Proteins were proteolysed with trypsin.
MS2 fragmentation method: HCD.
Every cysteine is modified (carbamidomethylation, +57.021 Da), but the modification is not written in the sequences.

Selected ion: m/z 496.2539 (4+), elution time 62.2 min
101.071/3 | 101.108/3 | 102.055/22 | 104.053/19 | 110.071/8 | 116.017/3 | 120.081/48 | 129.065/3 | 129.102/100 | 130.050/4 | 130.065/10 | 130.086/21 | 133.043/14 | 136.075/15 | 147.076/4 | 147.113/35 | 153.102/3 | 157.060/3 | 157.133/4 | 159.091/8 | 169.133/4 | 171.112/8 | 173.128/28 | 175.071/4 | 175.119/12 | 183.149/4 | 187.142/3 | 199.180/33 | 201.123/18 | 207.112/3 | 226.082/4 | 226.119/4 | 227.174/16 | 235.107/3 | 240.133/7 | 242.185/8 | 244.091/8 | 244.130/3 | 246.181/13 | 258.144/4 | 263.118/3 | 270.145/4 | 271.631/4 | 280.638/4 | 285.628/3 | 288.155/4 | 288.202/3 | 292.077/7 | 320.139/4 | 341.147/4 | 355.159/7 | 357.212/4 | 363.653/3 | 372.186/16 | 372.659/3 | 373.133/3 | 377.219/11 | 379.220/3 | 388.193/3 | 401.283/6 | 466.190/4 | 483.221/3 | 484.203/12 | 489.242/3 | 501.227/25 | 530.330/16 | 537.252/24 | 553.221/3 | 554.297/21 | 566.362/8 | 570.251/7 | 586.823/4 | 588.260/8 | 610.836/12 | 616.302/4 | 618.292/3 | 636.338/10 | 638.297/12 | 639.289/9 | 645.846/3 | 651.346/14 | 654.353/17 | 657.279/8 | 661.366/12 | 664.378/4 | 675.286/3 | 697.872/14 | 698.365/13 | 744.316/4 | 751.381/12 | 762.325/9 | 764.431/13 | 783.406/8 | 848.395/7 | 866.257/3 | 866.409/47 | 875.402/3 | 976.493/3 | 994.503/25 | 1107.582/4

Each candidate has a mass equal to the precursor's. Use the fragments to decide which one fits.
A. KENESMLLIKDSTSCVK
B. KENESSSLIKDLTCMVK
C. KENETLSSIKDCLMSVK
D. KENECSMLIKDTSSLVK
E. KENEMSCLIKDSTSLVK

It is B, KENESSSLIKDLTCMVK.

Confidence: high, 99%
Fragment matches: a1 at 101.108, E immonium at 102.055, M immonium at 104.053, y1-H2O at 129.102, y1-NH3 at 130.086, C(cam) immonium at 133.043, int SS-CO at 147.076, y1 at 147.113, int SS-H2O at 157.060, int SL-CO at 173.128, int SS at 175.071, int LI-CO at 199.180, int SL at 201.123, int EN-H2O at 226.082, int LI at 227.174, b2-H2O at 240.133, int IK at 242.185, int EN at 244.091, int KD at 244.130, y2 at 246.181, b2 at 258.144, int SSL-H2O at 270.145, b5-H2O^2 at 285.628, int SSL at 288.155, int CM at 292.077, b3-NH3 at 355.159, int IKD at 357.212, b3 at 372.186, b7-H2O^2 at 372.659, int ENE at 373.133, y3 at 377.219, b4-H2O at 483.221, b4-NH3 at 484.203, y8-NH3^2 at 489.242, b4 at 501.227, y4 at 537.252, y9^2 at 554.297, b5-H2O at 570.251, b5 at 588.260, y10^2 at 610.836, b11^2 at 616.302, y5 at 638.297, y11-NH3^2 at 645.846, y11^2 at 654.353, b6-H2O at 657.279, b6 at 675.286, y12^2 at 697.872, b7-H2O at 744.316, y6 at 751.381, b7 at 762.325, y7-H2O at 848.395, y7 at 866.409, b8 at 875.402, y8-H2O at 976.493, y8 at 994.503, y9 at 1107.582